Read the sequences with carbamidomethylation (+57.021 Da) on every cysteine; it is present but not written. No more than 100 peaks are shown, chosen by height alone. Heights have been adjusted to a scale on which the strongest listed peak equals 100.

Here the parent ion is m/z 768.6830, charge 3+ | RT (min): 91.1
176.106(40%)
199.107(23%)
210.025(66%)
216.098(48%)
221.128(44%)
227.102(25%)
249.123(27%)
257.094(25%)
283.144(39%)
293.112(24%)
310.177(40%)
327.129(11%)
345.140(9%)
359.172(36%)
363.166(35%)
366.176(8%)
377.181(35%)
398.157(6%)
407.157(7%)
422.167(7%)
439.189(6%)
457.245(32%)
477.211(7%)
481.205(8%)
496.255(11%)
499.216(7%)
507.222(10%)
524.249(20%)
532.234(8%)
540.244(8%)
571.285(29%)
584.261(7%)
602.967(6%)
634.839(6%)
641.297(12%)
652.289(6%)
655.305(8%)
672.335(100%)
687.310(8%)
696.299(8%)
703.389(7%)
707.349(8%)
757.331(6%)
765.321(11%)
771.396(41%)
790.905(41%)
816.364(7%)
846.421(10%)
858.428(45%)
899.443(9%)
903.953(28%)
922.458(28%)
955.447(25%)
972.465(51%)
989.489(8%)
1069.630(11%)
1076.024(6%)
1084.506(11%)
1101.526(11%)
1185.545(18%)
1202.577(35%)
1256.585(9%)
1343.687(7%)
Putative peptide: FTQFYENTATENSVTNFYK
Confidence: 0.99
Formula: C105H146N24O35; Theoretical neutral mass: 2303.0382 Da; Error: -4.8 ppm; Backbone bonds with an ion: 14 of 18; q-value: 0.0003; Protein match: EGF-like domain-containing protein (LOC106606371, A0A1S3S0Q1); Precursor neutral mass: 2303.027 Da; Order not fixed by the main ion series: F1-T2, N7-A9, Y18-K19
Ion assignments: 216.098 = internal NT | 221.128 = a2 | 249.123 = b2 | 293.112 = internal YE | 310.177 = y2 | 327.129 = internal ENT-H2O | 345.140 = internal ENT | 359.172 = b3-H2O | 363.166 = internal TNF | 377.181 = b3 | 407.157 = internal YEN | 457.245 = y3 | 496.255 = a4 | 507.222 = b4-NH3 | 524.249 = b4 | 540.244 = internal TQFY | 571.285 = y4 | 655.305 = y5-NH3 | 672.335 = y5 | 687.310 = b5 | 771.396 = y6 | 816.364 = b6 | 858.428 = y7 | 955.447 = y8-NH3 | 972.465 = y8 | 1084.506 = y9-NH3 | 1101.526 = y9 | 1185.545 = y10-NH3 | 1202.577 = y10 | 1256.585 = y11-NH3

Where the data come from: This sample is of Salmo salar origin. Sample conditions: material: blood plasma. Enzyme used for proteolysis: trypsin. The data come from Q Exactive.